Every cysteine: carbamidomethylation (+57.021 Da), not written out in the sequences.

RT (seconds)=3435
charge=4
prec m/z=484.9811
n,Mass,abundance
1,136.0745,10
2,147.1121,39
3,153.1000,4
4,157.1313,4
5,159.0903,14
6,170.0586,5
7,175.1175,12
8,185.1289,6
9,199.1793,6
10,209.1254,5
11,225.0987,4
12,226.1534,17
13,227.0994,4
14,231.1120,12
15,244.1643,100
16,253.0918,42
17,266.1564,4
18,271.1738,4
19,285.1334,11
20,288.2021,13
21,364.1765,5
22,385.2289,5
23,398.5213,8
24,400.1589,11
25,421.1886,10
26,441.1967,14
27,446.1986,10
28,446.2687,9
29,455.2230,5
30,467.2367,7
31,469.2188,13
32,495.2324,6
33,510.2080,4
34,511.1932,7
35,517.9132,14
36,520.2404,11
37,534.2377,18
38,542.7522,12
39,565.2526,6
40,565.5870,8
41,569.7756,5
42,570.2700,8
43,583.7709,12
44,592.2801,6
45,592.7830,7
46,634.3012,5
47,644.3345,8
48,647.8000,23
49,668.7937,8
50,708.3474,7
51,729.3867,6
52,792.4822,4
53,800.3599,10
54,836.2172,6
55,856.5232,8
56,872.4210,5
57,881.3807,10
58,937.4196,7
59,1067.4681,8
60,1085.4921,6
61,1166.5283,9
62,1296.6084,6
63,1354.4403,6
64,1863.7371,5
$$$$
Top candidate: (pyro)-QFVHDRDWVQFHDPK
Estimated confidence: 99%
Also possible: none close
Modified residues: cyclisation to pyroglutamate on the N-terminus | Monoisotopic mass: 1935.9016 Da | Explained intensity: 46% | Bonds covered: 7 of 14 | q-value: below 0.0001 | Taxon: Nitrospira moscoviensis | Measured neutral mass: 1935.895 Da | Order not shown by the fragments: Q1-H4, D5-D7, F11-D13
Identified fragments: y(1) (147.1121), y(2) (244.1643), b(4) (495.2324), b(7) (881.3807), b(7)++ (441.1967), b(8) (1067.4681), b(8)++ (534.2377), b(9) (1166.5283), b(9)++ (583.7709), b(10)++ (647.8000), b(13)+++ (565.2526), y(2)-H2O (226.1534), a(2) (231.1120), a(4) (467.2367), internal-FHD (400.1589), immonium W (159.0903), b(13)+++ M+1 (565.5870)

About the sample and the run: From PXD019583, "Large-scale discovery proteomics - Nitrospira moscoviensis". The sample derives from Nitrospira moscoviensis. Recorded for this sample: run type: fraction series; strain: M-1; genome: NZ_CP011801.1; material: cells; medium: NOB mineral salts medium with nitrite; setting: membrane bioreactor, steady state; extract: soluble protein fraction, high pH reversed-phase fractionated; fraction: high pH fraction 6. The sample was digested using trypsin. Measured on Q Exactive.